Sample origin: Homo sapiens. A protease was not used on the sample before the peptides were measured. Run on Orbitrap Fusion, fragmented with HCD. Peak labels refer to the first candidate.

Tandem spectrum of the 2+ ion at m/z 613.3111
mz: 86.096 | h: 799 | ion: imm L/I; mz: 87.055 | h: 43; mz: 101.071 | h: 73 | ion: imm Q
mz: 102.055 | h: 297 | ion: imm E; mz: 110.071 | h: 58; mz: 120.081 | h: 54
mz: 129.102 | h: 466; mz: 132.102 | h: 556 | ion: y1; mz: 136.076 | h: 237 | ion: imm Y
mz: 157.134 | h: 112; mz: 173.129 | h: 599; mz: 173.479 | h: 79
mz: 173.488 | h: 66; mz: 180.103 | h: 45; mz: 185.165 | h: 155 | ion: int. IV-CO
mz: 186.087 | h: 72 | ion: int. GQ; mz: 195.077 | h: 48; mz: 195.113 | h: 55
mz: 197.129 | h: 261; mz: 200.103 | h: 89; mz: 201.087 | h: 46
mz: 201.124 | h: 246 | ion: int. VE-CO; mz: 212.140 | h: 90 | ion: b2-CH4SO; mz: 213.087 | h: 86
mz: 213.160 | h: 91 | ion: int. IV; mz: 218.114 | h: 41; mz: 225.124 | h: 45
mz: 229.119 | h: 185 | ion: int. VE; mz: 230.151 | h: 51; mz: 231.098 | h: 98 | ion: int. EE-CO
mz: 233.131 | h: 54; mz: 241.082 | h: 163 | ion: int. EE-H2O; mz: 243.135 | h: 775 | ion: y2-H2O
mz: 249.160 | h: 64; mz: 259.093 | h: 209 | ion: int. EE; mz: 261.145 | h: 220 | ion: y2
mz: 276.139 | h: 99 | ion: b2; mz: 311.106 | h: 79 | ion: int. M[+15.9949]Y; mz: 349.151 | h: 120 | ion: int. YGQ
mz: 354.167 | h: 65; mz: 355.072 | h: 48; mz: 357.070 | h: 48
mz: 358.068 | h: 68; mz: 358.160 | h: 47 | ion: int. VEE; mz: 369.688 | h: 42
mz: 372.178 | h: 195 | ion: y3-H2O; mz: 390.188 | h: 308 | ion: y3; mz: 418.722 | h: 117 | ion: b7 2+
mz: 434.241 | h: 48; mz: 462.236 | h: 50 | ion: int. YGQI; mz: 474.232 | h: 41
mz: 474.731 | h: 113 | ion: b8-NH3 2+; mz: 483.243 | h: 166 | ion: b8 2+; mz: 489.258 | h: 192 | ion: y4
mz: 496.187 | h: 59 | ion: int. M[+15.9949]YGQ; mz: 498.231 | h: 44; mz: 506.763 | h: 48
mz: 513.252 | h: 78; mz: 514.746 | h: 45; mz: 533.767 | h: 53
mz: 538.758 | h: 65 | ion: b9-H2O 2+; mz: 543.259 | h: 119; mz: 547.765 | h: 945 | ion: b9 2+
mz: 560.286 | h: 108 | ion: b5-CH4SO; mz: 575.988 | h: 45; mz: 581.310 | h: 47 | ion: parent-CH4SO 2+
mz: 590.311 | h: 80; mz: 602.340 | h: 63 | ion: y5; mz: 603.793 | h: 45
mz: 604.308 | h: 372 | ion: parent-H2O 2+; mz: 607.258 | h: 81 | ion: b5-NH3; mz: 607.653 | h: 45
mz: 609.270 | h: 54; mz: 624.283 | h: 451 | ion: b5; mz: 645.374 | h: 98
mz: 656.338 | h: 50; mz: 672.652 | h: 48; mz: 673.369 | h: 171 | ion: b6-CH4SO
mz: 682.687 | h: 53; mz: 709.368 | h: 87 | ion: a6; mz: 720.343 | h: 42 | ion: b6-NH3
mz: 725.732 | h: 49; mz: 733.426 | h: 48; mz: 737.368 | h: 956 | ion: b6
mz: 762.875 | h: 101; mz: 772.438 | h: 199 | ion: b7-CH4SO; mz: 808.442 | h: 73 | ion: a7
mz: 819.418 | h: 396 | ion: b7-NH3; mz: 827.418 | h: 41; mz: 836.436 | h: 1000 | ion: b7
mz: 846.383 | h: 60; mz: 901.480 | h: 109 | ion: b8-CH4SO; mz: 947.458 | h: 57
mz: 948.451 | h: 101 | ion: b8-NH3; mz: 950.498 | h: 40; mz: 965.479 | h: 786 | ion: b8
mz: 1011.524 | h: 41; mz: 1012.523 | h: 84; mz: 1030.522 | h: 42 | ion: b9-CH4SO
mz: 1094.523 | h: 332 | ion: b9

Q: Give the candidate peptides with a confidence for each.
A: KM[+15.9949]YGQIVEEL - 99%

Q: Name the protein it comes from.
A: Transcription factor HIVEP2 (HIVEP2, P31629), residues 1464 to 1473.

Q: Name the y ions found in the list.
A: y1, y2, y3, y4 and y5.